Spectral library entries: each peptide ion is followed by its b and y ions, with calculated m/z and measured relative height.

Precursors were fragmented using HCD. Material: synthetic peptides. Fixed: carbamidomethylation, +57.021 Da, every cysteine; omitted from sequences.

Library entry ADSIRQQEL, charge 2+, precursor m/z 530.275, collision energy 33
132.102 : 52 = y(1)+,
187.071 : 79 = b(2)+,
261.145 : 5 = y(2)+,
274.103 : 31 = b(3)+,
336.177 : 5 = b(6)++,
387.187 : 3 = b(4)+,
389.203 : 2 = y(3)+,
400.206 : 7 = b(7)++,
464.728 : 6 = b(8)++,
543.289 : 32 = b(5)+,
671.347 : 35 = b(6)+,
673.363 : 70 = y(5)+,
786.447 : 27 = y(6)+,
799.406 : 73 = b(7)+,
873.479 : 100 = y(7)+,
928.448 : 49 = b(8)+,
988.506 : 21 = y(8)+

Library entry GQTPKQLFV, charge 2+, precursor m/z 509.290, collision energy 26
118.086 : 34 = y(1)+,
186.087 : 51 = b(2)+,
265.155 : 50 = y(2)+,
287.135 : 27 = b(3)+,
320.674 : 3 = b(6)++,
366.226 : 3 = y(6)++,
377.216 : 8 = b(7)++,
416.750 : 5 = y(7)++,
450.751 : 6 = b(8)++,
506.297 : 2 = y(4)+,
512.283 : 2 = b(5)+,
634.392 : 7 = y(5)+,
640.341 : 25 = b(6)+,
731.445 : 64 = y(6)+,
753.425 : 100 = b(7)+,
832.493 : 43 = y(7)+,
900.494 : 32 = b(8)+

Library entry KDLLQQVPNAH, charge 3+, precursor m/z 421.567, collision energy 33
156.077 : 90 = y(1)+,
219.608 : 26 = y(4)++,
227.114 : 45 = y(2)+,
244.129 : 18 = b(2)+,
299.682 : 17 = b(5)++,
341.157 : 19 = y(3)+,
357.213 : 28 = b(3)+,
363.711 : 3 = b(6)++,
438.210 : 100 = y(4)+,
470.297 : 33 = b(4)+,
537.278 : 6 = y(5)+,
598.356 : 15 = b(5)+,
726.414 : 10 = b(6)+

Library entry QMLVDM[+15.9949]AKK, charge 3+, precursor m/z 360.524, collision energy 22
147.113 : 12 = y(1)+,
247.144 : 16 = y(4)++,
260.106 : 3 = b(2)+,
275.208 : 3 = y(2)+,
304.657 : 48 = y(5)++,
346.245 : 9 = y(3)+,
354.191 : 90 = y(6)++,
373.190 : 2 = b(3)+,
410.733 : 100 = y(7)++,
467.230 : 10 = b(8)++,
472.259 : 2 = b(4)+,
476.254 : 11 = y(8)++,
493.280 : 12 = y(4)+,
608.307 : 50 = y(5)+,
707.376 : 16 = y(6)+,
820.460 : 2 = y(7)+

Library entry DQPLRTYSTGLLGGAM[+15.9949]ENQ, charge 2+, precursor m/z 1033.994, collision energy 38
147.076 : 42 = y(1)+,
244.093 : 100 = b(2)+,
261.119 : 42 = y(2)+,
341.146 : 15 = b(3)+,
390.162 : 9 = y(3)+,
454.230 : 3 = b(4)+,
537.197 : 9 = y(4)+,
560.275 : 4 = b(10)++,
610.331 : 24 = b(5)+,
616.817 : 6 = b(11)++,
711.378 : 14 = b(6)+,
835.361 : 4 = y(8)+,
874.442 : 13 = b(7)+,
1062.521 : 9 = b(9)+,
1119.543 : 39 = b(10)+,
1232.627 : 39 = b(11)+,
1345.711 : 23 = b(12)+,
1402.733 : 9 = b(13)+,
1459.754 : 4 = b(14)+

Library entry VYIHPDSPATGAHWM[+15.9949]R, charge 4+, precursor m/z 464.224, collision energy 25
175.119 : 2 = y(1)+,
263.139 : 7 = b(2)+,
323.150 : 3 = y(4)++,
348.168 : 5 = y(9)+++,
387.179 : 3 = y(6)++,
437.703 : 6 = y(7)++,
447.872 : 15 = y(12)+++,
473.222 : 4 = y(8)++,
493.558 : 44 = y(13)+++,
508.234 : 5 = y(3)+,
513.282 : 4 = b(4)+,
521.748 : 10 = y(9)++,
531.253 : 29 = y(14)+++,
565.264 : 15 = y(10)++,
585.607 : 100 = y(15)+++,
622.777 : 5 = y(11)++,
645.293 : 4 = y(4)+,
671.304 : 98 = y(12)++,
716.330 : 2 = y(5)+,
739.833 : 5 = y(13)++,
773.351 : 4 = y(6)+,
812.394 : 2 = b(7)+,
874.399 : 3 = y(7)+,
1042.489 : 2 = y(9)+

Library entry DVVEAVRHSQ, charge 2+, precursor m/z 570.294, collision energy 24
147.076 : 26 = y(1)+,
215.103 : 48 = b(2)+,
234.108 : 17 = y(2)+,
314.171 : 21 = b(3)+,
349.191 : 2 = y(6)++,
371.167 : 12 = y(3)+,
413.712 : 15 = y(7)++,
443.214 : 14 = b(4)+,
453.743 : 9 = b(8)++,
463.246 : 100 = y(8)++,
497.259 : 43 = b(9)++,
512.780 : 15 = y(9)++,
514.251 : 13 = b(5)+,
527.268 : 23 = y(4)+,
613.319 : 3 = b(6)+,
626.337 : 22 = y(5)+,
697.374 : 35 = y(6)+,
769.420 : 10 = b(7)+,
826.417 : 54 = y(7)+,
906.479 : 15 = b(8)+,
925.485 : 25 = y(8)+,
993.511 : 8 = b(9)+

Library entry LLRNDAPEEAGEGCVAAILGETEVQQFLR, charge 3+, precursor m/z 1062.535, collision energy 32
175.119 : 12 = y(1)+,
227.175 : 2 = b(2)+,
288.203 : 7 = y(2)+,
383.277 : 3 = b(3)+,
435.271 : 9 = y(3)+,
497.319 : 2 = b(4)+,
519.764 : 3 = b(9)++,
555.283 : 3 = b(10)++,
563.330 : 12 = y(4)+,
583.794 : 3 = b(11)++,
612.346 : 16 = b(5)+,
648.315 : 7 = b(12)++,
660.351 : 2 = y(11)++,
676.826 : 5 = b(13)++,
683.383 : 31 = b(6)+,
691.389 : 18 = y(5)+,
756.841 : 9 = b(14)++,
780.436 : 2 = b(7)+,
790.457 : 19 = y(6)+,
806.375 : 9 = b(15)++,
841.894 : 15 = b(16)++,
877.412 : 13 = b(17)++,
909.479 : 8 = b(8)+,
919.500 : 16 = y(7)+,
933.954 : 4 = b(18)++,
990.496 : 1 = b(19)++,
1010.512 : 2 = y(18)++,
1020.547 : 25 = y(8)+,
1038.521 : 15 = b(9)+,
1109.559 : 13 = b(10)+,
1149.590 : 18 = y(9)+,
1166.580 : 5 = b(11)+,
1206.611 : 100 = y(10)+,
1295.623 : 9 = b(12)+,
1319.695 : 51 = y(11)+,
1352.644 : 5 = b(13)+,
1432.779 : 15 = y(12)+,
1503.817 : 10 = y(13)+,
1512.675 : 3 = b(14)+,
1574.854 : 9 = y(14)+,
1611.743 : 2 = b(15)+,
1673.922 : 1 = y(15)+,
1682.780 : 4 = b(16)+,
1753.817 : 4 = b(17)+,
1866.901 : 1 = b(18)+

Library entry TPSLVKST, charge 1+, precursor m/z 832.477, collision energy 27
286.140 : 8 = b(3)+,
335.193 : 51 = y(3)+,
399.224 : 61 = b(4)+,
434.261 : 19 = y(4)+,
498.292 : 100 = b(5)+,
626.387 : 61 = b(6)+,
634.377 : 10 = y(6)+,
713.419 : 43 = b(7)+,
731.430 : 10 = y(7)+